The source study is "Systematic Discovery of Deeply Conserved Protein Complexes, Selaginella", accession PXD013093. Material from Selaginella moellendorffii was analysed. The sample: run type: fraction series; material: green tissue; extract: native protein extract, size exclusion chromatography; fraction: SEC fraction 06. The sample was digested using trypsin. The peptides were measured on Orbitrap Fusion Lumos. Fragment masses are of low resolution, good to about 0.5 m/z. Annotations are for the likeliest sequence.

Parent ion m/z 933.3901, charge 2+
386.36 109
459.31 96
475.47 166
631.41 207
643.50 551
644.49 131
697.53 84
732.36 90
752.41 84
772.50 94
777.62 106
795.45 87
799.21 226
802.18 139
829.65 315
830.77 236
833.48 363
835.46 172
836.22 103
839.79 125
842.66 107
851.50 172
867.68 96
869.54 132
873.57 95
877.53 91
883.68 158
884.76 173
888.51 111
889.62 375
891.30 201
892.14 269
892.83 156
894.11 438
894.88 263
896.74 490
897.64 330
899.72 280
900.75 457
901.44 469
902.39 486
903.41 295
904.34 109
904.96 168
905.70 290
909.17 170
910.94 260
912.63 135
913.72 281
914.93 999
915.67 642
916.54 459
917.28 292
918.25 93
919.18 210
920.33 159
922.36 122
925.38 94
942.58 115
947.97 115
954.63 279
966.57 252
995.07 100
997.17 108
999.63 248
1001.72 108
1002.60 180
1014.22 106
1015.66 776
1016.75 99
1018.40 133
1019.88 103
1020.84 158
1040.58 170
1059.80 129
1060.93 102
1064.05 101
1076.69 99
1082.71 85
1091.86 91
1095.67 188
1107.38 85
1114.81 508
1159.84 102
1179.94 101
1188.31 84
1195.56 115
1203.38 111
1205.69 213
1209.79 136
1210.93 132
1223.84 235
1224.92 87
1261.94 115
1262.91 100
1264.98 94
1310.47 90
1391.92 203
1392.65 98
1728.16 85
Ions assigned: {"475.47": "y4", "643.50": "y6 +PA", "772.50": "y7 +E", "829.65": "y8 +G", "900.75": "y9 +A", "1015.66": "y10 +D", "1114.81": "y11 +V", "752.41": "b7", "851.50": "b8 +V", "966.57": "b9 +D", "833.48": "b8-H2O", "1076.69": "b11-H2O", "1205.69": "b12-H2O", "644.49": "y6 13C", "1016.75": "y10 13C"}
Shortlist:
- SDGDTEM(ox)VDAGEPAAQEK 99%
Mods: oxidation on M7; Elemental formula: C73H116N20O35S; Monoisotopic mass: 1864.7633 Da; Matched intensity: 21%; Backbone bonds with an ion: 7 of 17; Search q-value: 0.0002; Residues the ladder does not order: S1-M7, P13-A14, A15-K18